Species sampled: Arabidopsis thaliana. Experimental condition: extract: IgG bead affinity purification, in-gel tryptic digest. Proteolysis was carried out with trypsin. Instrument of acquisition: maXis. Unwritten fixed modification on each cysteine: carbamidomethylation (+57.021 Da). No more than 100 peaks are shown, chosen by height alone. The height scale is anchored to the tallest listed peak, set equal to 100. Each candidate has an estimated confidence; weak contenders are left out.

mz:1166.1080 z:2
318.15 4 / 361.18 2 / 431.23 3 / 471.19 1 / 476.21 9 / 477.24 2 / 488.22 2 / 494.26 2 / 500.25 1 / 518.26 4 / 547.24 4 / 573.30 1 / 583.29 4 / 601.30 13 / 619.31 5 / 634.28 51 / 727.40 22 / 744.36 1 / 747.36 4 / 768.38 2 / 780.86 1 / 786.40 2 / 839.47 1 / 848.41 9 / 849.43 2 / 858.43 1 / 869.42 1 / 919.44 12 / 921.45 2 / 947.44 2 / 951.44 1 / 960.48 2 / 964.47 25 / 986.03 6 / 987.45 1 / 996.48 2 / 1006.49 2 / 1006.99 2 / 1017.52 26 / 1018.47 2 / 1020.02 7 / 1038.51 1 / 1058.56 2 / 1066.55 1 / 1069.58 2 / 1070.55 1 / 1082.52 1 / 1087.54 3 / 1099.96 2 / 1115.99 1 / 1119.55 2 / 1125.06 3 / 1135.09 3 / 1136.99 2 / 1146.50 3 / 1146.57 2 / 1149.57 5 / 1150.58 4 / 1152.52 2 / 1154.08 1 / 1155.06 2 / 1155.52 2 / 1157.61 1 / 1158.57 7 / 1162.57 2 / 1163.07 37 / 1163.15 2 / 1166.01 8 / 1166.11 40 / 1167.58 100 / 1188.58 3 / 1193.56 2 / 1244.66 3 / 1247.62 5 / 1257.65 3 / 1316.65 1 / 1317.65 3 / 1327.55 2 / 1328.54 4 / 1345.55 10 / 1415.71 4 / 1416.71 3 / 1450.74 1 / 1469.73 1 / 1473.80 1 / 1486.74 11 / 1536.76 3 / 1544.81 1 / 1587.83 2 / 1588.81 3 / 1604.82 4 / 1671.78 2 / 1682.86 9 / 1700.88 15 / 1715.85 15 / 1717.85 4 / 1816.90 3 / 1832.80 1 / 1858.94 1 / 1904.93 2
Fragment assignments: 1166.11 -> precursor^2 | 727.40 -> y7 | 986.03 -> y20^2 | 1604.82 -> b17 | 1087.54 -> b12 | 1244.66 -> y12 | 1058.56 -> y10 | 786.40 -> b9 | 768.38 -> b9-18 | 858.43 -> y8 | 1473.80 -> b16 | 1157.61 -> y11 | 1070.55 -> y22-17^2
Assignment: SSSVPASGLTTVSVVTMPPGLSEK
Estimated probability: 90%
Formula: C100H171N25O36S | Mass error: -1.1 ppm | Matched intensity: 14% | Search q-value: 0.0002 | Residues the ladder does not order: S1-V4, P5-L9, T10-V12, V15-T16, P18-K24